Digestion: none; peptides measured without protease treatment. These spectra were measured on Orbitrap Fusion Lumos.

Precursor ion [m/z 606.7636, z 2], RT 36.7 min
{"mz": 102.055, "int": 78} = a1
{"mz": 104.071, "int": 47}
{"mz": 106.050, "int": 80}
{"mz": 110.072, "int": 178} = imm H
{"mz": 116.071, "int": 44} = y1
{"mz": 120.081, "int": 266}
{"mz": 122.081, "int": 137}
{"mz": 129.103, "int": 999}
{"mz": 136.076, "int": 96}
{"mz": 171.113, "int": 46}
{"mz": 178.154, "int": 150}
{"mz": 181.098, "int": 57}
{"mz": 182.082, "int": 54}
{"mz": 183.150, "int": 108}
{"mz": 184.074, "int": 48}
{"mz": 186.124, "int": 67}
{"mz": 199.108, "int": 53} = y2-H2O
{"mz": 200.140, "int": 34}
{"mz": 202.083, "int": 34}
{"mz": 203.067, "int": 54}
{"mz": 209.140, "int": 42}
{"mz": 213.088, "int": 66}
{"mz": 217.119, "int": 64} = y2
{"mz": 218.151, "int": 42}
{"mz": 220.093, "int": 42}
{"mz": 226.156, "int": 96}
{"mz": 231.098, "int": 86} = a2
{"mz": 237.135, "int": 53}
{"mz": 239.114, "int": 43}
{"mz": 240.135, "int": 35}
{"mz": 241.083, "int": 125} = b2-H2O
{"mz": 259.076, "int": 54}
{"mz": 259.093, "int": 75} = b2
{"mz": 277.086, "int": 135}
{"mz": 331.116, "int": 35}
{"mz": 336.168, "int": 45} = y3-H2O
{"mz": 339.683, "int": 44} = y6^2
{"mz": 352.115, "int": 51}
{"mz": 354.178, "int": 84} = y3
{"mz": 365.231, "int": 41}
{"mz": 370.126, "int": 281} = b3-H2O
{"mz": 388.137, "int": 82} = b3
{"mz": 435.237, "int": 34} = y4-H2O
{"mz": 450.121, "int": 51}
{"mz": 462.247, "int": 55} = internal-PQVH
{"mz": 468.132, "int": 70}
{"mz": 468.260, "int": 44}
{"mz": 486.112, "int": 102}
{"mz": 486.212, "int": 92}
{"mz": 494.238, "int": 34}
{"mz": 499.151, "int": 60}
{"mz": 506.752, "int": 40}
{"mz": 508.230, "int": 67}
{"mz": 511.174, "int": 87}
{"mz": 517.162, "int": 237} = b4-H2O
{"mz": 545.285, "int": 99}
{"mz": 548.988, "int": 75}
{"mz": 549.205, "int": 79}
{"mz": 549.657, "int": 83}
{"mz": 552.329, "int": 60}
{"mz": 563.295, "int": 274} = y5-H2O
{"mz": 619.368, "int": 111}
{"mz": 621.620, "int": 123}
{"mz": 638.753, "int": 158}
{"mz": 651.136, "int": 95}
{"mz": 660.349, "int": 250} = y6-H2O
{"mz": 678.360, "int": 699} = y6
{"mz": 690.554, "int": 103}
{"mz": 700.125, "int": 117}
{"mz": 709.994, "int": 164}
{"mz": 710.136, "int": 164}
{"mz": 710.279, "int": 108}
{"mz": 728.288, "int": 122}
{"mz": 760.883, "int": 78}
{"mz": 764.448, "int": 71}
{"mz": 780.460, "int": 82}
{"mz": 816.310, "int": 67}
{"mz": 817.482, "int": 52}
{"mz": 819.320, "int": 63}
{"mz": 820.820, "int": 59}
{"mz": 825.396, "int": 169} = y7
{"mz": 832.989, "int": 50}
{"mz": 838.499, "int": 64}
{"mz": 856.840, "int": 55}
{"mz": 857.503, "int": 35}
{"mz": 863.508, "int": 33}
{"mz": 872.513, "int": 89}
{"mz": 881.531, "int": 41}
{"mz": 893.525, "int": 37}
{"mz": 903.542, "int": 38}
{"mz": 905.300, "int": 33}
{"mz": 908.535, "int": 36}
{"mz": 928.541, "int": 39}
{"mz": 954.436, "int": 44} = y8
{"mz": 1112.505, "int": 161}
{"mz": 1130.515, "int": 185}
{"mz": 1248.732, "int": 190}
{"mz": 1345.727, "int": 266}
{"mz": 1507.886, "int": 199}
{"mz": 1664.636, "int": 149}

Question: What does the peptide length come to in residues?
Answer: It has 10 residues.

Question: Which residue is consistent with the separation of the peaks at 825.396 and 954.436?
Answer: The two peaks differ by 129.040; this matches glutamate (E), residue mass 129.043.

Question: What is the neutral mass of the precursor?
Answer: That works out to 1211.513 Da: (m/z − 1.00728) × 2.

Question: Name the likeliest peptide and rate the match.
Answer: EEEM(ox)PQVHTP [0.99]

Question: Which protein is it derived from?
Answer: DNA replication licensing factor MCM3 (MCM3, P25205), residues 714 to 723.

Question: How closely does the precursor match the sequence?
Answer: The theoretical value, m/z 606.7637, yields a relative error of -0.2 ppm.